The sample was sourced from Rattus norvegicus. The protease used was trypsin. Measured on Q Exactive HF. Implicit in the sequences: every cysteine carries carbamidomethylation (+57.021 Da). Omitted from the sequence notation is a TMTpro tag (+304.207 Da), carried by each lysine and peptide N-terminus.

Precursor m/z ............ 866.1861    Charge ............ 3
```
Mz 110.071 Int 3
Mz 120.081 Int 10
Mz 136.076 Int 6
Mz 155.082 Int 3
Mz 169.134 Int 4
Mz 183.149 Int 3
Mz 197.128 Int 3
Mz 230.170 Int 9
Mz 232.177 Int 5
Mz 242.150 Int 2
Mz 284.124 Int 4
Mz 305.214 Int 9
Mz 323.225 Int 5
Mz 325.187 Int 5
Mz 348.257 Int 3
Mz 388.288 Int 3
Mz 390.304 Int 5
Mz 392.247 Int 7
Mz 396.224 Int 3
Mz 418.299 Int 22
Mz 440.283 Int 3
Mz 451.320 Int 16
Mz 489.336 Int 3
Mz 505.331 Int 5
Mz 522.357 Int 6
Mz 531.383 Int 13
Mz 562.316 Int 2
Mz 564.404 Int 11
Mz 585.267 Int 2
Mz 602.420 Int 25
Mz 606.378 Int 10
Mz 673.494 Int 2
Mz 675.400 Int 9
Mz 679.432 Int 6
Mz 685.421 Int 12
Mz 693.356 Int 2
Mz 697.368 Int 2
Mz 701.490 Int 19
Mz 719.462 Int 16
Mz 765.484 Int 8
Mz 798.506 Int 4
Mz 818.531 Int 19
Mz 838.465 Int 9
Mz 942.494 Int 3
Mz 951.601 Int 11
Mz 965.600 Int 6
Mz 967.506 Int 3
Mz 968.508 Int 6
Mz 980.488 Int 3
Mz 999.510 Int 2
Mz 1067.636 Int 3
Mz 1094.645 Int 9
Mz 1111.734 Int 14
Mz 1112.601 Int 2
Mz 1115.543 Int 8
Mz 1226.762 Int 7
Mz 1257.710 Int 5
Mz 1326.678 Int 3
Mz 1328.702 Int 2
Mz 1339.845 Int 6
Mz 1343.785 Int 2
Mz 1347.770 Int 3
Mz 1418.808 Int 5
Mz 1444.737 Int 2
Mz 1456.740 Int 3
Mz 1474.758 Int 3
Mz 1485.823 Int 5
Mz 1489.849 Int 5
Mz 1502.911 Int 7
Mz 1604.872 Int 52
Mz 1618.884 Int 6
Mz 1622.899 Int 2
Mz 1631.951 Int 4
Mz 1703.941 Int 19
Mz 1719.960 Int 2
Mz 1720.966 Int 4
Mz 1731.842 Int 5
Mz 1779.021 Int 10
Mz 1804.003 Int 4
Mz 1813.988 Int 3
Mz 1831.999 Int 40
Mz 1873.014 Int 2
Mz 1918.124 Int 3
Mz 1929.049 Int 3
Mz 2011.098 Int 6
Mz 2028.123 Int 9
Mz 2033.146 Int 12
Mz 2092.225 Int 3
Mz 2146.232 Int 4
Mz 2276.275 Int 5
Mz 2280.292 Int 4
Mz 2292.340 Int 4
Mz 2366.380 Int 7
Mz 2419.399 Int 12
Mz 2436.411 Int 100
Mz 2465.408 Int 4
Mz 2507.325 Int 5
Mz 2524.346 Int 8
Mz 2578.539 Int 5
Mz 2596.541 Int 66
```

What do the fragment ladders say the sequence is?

Precursor (3+) at m/z 866.1861: neutral mass 2595.536 Da.

y ladder, starting at 19.018 for water plus a proton, read from the C-terminus:
y1 451.320: +432.302 = K(+304.21)
y2 564.404: +113.084 = L/I
y3 679.432: +115.028 = D
y4 1111.734: +432.302 = K(+304.21)
y5 1226.762: +115.028 = D
y6 1339.845: +113.083 = L/I
y7 1502.911: +163.066 = Y
y8 1631.951: +129.040 = E
y9 1779.021: +147.070 = F
y(n) 2092.225: +313.204 = an open gap
Last y ion to MH+: 504.32 = tentatively L/I + S, or T + V, after taking off the terminal +304.21, order unknown

Reading from the N-terminal end, the b series starts at a proton (1.007):
b1 392.247: +391.240 = S with the terminal +304.21
b2 505.331: +113.084 = L/I
b3 606.378: +101.047 = T
b4 719.462: +113.084 = L/I
b5 818.531: +99.069 = V
b6 965.600: +147.069 = F
b7 1094.645: +129.045 = E
b8 1257.710: +163.065 = Y
b10 1485.823: +228.113 = tentatively D + L/I, or E + V, or M + P, order unknown
b11 1918.124: +432.301 = K(+304.21)
b12 2033.146: +115.022 = D
b13 2146.232: +113.086 = L/I
Whole peptide (MH+, less water) minus the last b ion: 432.30 = K(+304.21)

Record: peptide SLTLVFEYLDKDLK, matched; mass 2595.535 Da, calculated. The ladders do not distinguish L from I.

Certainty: 99%
What each peak is: 2596.541 -> prec; 818.531 -> b5; 451.320 -> y1; 719.462 -> b4; 1111.734 -> y4; 2033.146 -> b12; 564.404 -> y2; 606.378 -> b3; 120.081 -> Imm-F; 1779.021 -> y9; 305.214 -> intact tag; 1094.645 -> b7; 1226.762 -> y5; 1502.911 -> y7; 392.247 -> b1; 136.076 -> Imm-Y; 965.600 -> b6; 679.432 -> y3; 1339.845 -> y6; 1485.823 -> b10; 505.331 -> b2; 1257.710 -> b8; 1631.951 -> y8; 2146.232 -> b13; 1918.124 -> b11; 2092.225 -> y12